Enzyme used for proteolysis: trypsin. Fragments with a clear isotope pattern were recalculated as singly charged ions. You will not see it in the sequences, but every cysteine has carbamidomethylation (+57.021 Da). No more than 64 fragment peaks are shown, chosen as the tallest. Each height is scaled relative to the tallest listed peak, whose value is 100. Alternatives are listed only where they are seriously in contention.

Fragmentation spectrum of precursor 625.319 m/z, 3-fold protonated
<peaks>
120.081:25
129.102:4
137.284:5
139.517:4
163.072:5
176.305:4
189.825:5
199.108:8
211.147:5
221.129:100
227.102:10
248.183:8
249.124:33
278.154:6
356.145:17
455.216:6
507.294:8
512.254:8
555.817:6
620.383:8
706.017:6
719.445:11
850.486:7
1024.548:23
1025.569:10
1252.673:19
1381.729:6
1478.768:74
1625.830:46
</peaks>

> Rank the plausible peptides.
TFFPEEVSSMVLTKMK [secure, 99%]

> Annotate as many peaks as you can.
y2: 278.154
y4: 507.294
y5: 620.383
y6: 719.445
y7: 850.486
y9: 1024.548
y11: 1252.673
y12: 1381.729
y13: 1478.768
y14: 1625.830
b2: 249.124
y1-H2O: 129.102
a2: 221.129
int(PE-CO): 199.108
int(PE): 227.102
int(PEE): 356.145
int(PEEV): 455.216
imm F: 120.081

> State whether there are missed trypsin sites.
The chain stayed uncut after K14, which makes 1.